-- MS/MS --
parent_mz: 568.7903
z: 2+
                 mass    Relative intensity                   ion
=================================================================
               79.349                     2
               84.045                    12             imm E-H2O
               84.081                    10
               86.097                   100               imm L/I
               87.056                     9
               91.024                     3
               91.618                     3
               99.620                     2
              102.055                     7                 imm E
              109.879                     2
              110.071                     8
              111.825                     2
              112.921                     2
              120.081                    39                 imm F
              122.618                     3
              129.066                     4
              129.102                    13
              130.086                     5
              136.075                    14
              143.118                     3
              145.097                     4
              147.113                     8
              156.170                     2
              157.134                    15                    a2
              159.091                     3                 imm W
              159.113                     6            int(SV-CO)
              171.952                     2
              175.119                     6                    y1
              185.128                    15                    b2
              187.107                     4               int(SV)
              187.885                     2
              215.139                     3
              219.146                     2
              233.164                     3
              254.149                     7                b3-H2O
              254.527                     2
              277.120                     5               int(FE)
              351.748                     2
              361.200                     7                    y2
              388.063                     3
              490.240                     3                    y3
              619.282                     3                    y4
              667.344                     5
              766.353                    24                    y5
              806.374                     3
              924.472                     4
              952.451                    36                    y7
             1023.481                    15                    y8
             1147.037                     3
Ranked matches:
#1 IASVFEEWR: very strong, 99%
Chemical formula: C53H77N13O15
Monoisotopic mass: 1135.5662 Da
Precursor mass error: -0.1 ppm
Protein: Alpha-2-macroglobulin family protein (SAMN05444388_103406, A0A1M5LCA2)
Residues whose order the peaks leave open: S3-V4

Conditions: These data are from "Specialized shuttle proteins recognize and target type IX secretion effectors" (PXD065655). Organism of origin: Flavobacterium johnsoniae. Conditions of this sample: strain: CJ1827 (streptomycin-resistant derivative of ATCC 17061); material: cell lysate; medium: Casitone Yeast Extract (CYE); extract: anti-GFP co-immunoprecipitation after DSSO cross-linking. Digestion of the proteins employed trypsin. The instrument in this experiment was Q Exactive Plus. Multiply charged fragments may be listed at their singly charged m/z, since the data were charge-deconvoluted.